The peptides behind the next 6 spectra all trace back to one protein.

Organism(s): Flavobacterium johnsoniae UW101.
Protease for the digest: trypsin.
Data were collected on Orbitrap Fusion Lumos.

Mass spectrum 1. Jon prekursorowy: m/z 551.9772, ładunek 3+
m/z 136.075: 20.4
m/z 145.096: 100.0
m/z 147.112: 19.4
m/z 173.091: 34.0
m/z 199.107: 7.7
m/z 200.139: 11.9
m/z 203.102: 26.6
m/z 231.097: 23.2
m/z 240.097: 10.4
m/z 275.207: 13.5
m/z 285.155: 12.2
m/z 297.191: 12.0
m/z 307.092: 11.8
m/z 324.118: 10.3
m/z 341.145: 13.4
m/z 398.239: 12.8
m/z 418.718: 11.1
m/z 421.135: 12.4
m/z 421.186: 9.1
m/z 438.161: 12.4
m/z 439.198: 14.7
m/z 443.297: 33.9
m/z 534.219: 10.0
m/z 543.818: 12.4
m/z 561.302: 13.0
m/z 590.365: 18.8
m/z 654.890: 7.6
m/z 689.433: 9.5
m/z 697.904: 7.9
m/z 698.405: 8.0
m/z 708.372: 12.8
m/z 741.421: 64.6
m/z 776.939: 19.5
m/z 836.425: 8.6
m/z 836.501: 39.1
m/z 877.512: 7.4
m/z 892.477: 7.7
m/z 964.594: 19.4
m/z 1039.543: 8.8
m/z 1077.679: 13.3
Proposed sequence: TASSTELKFVFPAKK
Reliability: 99%
Lower-ranked matches: none found
Labelled peaks: 145.096 [a_2], 741.421 [y_13^2], 836.501 [y_7], 173.091 [b_2], 443.297 [y_4], 203.102 [TE-28 internal], 231.097 [TE internal], 776.939 [y_14^2], 147.112 [y_1], 964.594 [y_8], 590.365 [y_5], 275.207 [y_2], 1077.679 [y_9], 297.191 [PAK internal], 200.139 [AK internal], 689.433 [y_6], 698.405 [y_12^2 M+1], 697.904 [y_12^2]

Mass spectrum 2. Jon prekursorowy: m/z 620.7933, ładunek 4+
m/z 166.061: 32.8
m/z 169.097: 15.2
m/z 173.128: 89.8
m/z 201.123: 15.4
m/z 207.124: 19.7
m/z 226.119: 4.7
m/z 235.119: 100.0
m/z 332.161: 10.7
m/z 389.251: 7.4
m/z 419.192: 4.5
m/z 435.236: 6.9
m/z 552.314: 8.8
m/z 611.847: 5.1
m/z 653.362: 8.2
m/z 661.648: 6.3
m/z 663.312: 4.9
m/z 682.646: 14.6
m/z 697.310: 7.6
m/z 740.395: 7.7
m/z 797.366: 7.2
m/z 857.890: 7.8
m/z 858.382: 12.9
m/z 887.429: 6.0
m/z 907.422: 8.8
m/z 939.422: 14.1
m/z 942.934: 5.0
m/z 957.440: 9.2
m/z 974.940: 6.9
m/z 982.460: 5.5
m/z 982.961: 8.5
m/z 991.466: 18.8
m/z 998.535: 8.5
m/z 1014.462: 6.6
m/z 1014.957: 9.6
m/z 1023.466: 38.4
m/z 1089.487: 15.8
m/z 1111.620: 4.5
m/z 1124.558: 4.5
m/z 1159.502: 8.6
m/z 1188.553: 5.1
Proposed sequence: SLPHPAYSSNTHVSDM[Oxidation]STYNKK
Reliability: 99%
Lower-ranked matches: none found
Labelled peaks: 235.119 [PH internal], 173.128 [a_2], 1023.466 [y_18^2], 207.124 [PH-28 internal], 991.466 [y_18-64^2], 1089.487 [y_9], 201.123 [b_2], 169.097 [PA internal], 682.646 [y_18^3], 939.422 [y_16^2], 332.161 [PAY internal], 1014.957 [y_18-17^2], 552.314 [y_4], 907.422 [y_16-64^2], 653.362 [y_5], 857.890 [y_15^2], 740.395 [y_6], 389.251 [y_3], 797.366 [b_15^2], 974.940 [y_17^2], 435.236 [b_4], 1014.462 [y_18-18^2], 887.429 [y_7], 1188.553 [y_10], 942.934 [y_17-64^2], 663.312 [y_11^2], 419.192 [PAYS internal], 1124.558 [y_10-64]

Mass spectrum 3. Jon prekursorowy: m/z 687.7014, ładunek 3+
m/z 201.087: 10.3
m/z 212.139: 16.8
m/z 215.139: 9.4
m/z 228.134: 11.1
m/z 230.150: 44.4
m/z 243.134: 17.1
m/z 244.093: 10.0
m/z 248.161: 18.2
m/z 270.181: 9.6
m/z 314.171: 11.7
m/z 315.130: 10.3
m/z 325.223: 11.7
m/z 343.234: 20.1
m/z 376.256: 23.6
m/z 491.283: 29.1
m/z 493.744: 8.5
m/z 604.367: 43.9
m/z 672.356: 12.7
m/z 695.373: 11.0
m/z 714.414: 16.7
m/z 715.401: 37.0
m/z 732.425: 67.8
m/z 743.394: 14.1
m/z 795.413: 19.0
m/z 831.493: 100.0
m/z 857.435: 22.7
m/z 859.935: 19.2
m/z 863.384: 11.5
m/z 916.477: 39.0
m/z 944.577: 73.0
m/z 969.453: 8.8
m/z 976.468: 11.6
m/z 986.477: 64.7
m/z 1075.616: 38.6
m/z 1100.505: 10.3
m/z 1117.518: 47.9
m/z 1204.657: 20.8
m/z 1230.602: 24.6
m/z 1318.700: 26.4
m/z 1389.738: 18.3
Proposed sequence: TKLEAEANEMLVQLDKTK
Reliability: 99%
Lower-ranked matches: none found
Labelled peaks: 831.493 [y_7], 944.577 [y_8], 732.425 [y_6], 986.477 [b_9], 1117.518 [b_10], 230.150 [b_2], 604.367 [y_5], 916.477 [y_16^2], 1075.616 [y_9], 715.401 [y_6-17], 491.283 [y_4], 1318.700 [y_11], 1230.602 [b_11], 376.256 [y_3], 857.435 [b_8], 1204.657 [y_10], 343.234 [b_3], 859.935 [y_15^2], 795.413 [y_14^2], 1389.738 [y_12], 248.161 [y_2], 243.134 [LE internal], 212.139 [b_2-18], 714.414 [y_6-18], 743.394 [b_7], 672.356 [b_6], 325.223 [b_3-18], 314.171 [LEA internal], 228.134 [VQ internal], 695.373 [y_12^2], 315.130 [EAN internal], 201.087 [EA internal], 244.093 [NE internal], 215.139 [LE-28 internal], 969.453 [b_9-17], 493.744 [b_9^2]

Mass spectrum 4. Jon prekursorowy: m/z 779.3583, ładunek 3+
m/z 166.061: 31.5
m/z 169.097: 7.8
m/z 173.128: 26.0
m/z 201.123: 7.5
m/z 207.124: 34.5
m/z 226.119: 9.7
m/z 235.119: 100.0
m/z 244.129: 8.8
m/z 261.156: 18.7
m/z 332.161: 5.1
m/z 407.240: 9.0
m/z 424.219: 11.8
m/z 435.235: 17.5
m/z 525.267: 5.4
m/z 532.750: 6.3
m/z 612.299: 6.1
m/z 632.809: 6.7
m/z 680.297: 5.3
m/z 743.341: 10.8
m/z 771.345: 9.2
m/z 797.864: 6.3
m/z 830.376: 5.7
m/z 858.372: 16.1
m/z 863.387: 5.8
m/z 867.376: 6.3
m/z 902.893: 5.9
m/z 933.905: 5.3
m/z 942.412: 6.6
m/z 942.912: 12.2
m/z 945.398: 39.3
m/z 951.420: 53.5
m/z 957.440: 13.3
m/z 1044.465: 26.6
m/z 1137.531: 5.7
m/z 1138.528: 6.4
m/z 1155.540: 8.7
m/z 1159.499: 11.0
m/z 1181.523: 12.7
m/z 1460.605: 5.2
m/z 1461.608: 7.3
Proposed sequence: SLPHPAYSSNTHVSDMSTYNK
Reliability: 99%
Lower-ranked matches: none found
Labelled peaks: 235.119 [PH internal], 951.420 [y_17^2], 945.398 [y_8], 207.124 [PH-28 internal], 1044.465 [y_9], 173.128 [a_2], 261.156 [y_2], 435.235 [b_4], 858.372 [y_7], 1181.523 [y_10], 942.912 [y_17-17^2], 424.219 [y_3], 743.341 [y_6], 407.240 [a_4], 244.129 [y_2-17], 1155.540 [b_11], 169.097 [PA internal], 201.123 [b_2], 942.412 [y_17-18^2], 1138.528 [b_11-18 M+1], 867.376 [y_15^2], 612.299 [y_5], 902.893 [y_16^2], 1137.531 [b_11-18], 525.267 [y_4], 332.161 [PAY internal]

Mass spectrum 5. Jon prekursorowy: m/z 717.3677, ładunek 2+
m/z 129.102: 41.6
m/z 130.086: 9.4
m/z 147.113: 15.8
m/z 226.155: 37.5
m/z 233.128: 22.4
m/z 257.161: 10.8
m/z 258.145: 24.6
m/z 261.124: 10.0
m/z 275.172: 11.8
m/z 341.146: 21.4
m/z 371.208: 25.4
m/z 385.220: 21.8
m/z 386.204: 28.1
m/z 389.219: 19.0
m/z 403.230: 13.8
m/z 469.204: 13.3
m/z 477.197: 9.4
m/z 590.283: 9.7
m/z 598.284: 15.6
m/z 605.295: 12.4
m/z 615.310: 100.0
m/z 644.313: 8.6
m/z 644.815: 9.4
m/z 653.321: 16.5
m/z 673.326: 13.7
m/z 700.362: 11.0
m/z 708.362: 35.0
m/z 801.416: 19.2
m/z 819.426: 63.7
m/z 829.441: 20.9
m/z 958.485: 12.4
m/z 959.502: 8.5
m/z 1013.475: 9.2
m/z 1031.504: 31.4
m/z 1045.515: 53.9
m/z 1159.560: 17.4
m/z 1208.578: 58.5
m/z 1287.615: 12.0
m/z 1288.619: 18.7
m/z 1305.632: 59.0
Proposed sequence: KPYSELTPDQQK
Reliability: 99%
Lower-ranked matches: none found
Labelled peaks: 615.310 [y_5], 819.426 [b_7], 1305.632 [y_11], 1208.578 [y_10], 1045.515 [y_9], 129.102 [y_1-18], 226.155 [b_2], 708.362 [prec-18^2], 1031.504 [b_9], 386.204 [y_3-17], 371.208 [b_3-18], 258.145 [y_2-17], 233.128 [PY-28 internal], 385.220 [y_3-18], 341.146 [PDQ internal], 829.441 [y_7], 801.416 [b_7-18], 389.219 [b_3], 1288.619 [b_11 M+1], 1159.560 [b_10], 653.321 [y_11^2], 147.113 [y_1], 598.284 [y_5-17], 403.230 [y_3], 469.204 [PDQQ internal], 958.485 [y_8], 605.295 [b_5], 1287.615 [b_11], 275.172 [y_2], 700.362 [b_6-18], 257.161 [y_2-18], 261.124 [PY internal], 590.283 [PYSEL internal], 477.197 [PYSE internal], 130.086 [y_1-17], 644.815 [b_11^2 M+1], 644.313 [b_11^2]

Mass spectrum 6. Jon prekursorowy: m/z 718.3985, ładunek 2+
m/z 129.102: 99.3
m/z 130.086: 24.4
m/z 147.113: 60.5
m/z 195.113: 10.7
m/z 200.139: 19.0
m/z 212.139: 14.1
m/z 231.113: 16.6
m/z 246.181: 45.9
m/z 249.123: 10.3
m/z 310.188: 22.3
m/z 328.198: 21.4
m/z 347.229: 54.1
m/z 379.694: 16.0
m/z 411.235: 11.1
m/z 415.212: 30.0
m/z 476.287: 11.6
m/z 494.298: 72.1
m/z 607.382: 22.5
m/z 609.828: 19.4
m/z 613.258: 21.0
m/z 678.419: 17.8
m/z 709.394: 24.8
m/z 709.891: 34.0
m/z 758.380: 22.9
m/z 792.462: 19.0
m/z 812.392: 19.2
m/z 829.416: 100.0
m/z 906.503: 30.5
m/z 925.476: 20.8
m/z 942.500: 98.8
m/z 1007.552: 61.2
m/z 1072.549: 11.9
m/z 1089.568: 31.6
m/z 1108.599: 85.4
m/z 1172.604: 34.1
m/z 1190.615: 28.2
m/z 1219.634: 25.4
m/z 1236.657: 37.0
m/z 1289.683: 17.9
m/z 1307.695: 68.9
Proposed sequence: KAQTTNNAIFTVK
Reliability: 99%
Lower-ranked matches: none found
Labelled peaks: 829.416 [b_8], 129.102 [y_1-18], 942.500 [b_9], 1108.599 [y_10], 494.298 [y_4], 1307.695 [y_12], 1007.552 [y_9], 147.113 [y_1], 347.229 [y_3], 246.181 [y_2], 1236.657 [y_11], 1172.604 [b_11-18], 709.891 [prec-17^2], 1089.568 [b_10], 906.503 [y_8], 415.212 [b_8^2], 1190.615 [b_11], 1219.634 [y_11-17], 709.394 [prec-18^2], 130.086 [y_1-17], 758.380 [b_7], 607.382 [y_5], 310.188 [b_3-18], 328.198 [b_3], 925.476 [b_9-17], 609.828 [y_11-18^2], 812.392 [b_8-17], 792.462 [y_7], 200.139 [b_2], 1289.683 [b_12], 678.419 [y_6], 231.113 [FT-18 internal], 379.694 [b_7^2], 1072.549 [b_10-17], 476.287 [y_4-18], 411.235 [b_4-18], 249.123 [FT internal]

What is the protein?
Hypothetical lipoprotein (Fjoh_1698, A5FJ83).

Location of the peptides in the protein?
KPYSELTPDQQK (54-65), TKLEAEANEMLVQLDKTK (66-83), TASSTELKFVFPAKK (139-153), KAQTTNNAIFTVK (153-165), SLPHPAYSSNTHVSDMSTYNK (331-351), SLPHPAYSSNTHVSDMSTYNKK (331-352).

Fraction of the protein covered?
Coverage by residue: 79 of 439 (18%).